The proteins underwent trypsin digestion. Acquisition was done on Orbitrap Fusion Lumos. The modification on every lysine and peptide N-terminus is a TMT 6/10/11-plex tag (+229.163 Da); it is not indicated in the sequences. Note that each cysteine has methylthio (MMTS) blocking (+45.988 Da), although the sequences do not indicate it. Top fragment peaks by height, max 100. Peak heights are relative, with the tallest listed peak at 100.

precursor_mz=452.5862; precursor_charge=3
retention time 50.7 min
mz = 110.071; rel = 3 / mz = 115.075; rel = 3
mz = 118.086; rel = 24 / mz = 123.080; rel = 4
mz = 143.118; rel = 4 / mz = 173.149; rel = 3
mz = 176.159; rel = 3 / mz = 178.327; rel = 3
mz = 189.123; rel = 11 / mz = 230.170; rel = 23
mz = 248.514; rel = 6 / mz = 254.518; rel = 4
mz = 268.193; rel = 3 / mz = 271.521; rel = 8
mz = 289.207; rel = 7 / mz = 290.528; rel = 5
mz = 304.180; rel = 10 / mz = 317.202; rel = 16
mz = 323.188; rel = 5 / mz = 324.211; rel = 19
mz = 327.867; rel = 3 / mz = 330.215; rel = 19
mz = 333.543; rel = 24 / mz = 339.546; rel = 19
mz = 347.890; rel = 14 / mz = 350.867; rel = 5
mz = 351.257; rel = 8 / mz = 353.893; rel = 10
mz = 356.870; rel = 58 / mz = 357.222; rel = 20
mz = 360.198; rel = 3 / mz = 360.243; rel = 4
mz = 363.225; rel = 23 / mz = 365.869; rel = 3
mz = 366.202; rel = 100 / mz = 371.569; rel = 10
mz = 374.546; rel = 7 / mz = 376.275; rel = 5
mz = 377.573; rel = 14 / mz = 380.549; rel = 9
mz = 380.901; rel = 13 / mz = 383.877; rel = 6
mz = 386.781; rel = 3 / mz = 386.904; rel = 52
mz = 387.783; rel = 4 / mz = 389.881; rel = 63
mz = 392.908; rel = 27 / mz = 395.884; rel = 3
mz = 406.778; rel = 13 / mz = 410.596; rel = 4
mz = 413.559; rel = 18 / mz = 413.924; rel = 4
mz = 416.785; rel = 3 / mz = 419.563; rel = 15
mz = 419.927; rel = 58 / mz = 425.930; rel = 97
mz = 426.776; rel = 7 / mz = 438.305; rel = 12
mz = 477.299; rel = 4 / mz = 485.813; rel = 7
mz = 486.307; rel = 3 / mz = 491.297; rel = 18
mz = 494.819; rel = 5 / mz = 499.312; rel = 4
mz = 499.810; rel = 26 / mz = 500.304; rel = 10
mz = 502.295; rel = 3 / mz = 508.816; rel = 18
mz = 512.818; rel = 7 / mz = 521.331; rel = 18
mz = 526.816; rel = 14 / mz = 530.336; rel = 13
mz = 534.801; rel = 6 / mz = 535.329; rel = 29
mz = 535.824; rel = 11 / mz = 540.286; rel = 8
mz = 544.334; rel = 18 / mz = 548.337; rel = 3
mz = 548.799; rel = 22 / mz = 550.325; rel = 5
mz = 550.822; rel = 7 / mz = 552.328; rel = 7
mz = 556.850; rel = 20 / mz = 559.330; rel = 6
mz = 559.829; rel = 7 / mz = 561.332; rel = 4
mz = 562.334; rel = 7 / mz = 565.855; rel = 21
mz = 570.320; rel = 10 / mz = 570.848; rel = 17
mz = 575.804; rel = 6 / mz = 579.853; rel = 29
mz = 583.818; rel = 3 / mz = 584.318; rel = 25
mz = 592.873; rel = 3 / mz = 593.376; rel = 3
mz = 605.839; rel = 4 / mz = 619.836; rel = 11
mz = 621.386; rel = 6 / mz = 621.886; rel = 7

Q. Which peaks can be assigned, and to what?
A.
ion	m/z
y1	118.086
y2	189.123
b5^2+	548.799
b6^2+	584.318
b7^2+	619.836
b3-H3PO4^2+	406.778
b5-H3PO4^2+	499.810
b5-NH3^2+	540.286
b6-H3PO4^2+	535.329
b6-NH3^2+	575.804
b7-H3PO4^2+	570.848
precursor-H3PO4^3+	419.927
intact tag	230.170

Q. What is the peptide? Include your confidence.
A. KRS(+79.97)GEAAV (almost certain)

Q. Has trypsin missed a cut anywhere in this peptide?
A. Missed sites: 2, after K1 and R2.

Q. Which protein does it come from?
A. ATP-dependent 6-phosphofructokinase, muscle type (Pfkm, P47857), residues 773 to 780.

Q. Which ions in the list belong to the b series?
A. b5, b6 and b7.